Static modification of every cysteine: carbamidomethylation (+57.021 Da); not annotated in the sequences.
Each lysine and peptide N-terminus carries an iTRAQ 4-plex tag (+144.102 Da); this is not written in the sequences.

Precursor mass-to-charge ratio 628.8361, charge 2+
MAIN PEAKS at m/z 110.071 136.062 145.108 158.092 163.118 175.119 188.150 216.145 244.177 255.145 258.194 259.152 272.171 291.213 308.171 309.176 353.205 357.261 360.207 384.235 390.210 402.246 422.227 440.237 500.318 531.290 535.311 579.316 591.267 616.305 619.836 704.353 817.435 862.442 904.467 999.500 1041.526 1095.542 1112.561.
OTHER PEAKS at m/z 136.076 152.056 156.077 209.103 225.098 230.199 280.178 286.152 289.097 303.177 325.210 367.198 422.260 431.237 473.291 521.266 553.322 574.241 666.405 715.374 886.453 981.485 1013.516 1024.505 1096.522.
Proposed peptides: {"AHSLLCQQR": "99%"}
Mods: only the fixed ones
Elemental formula: C49[13C]3H89N18[15N]O15S
Monoisotopic mass: 1255.6577 Da
Intensity explained: 53%
Cleavages seen: 8 of 8
Source protein: 7-methylguanosine phosphate-specific 5'-nucleotidase (Nt5c3b, Q3UFY7)
Location: 109-117
Residues whose order the peaks leave open: none
Peak assignments: 175.119 y1 | 303.177 y2 | 431.237 y3 | 591.267 y4 | 704.353 y5 | 817.435 y6 | 904.467 y7 | 1041.526 y8 | 521.266 y8(2+) | 216.145 b1 | 353.205 b2 | 440.237 b3 | 553.322 b4 | 666.405 b5 | 158.092 y1-NH3 | 286.152 y2-NH3 | 574.241 y4-NH3 | 886.453 y7-H2O | 1024.505 y8-NH3 | 422.227 b3-H2O | 535.311 b4-H2O | 188.150 a1 | 325.210 a2 | 619.836 precursor-H2O(2+) | 225.098 internal HS | 289.097 internal CQ | 110.071 imm(H) | 145.108 tag ion

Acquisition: Species sampled: Mus musculus. Conditions of this sample: material: sperm; itraq mix: Cmtm4 knockout and wild type. Digestion was done with trypsin. The spectra were recorded on Q Exactive.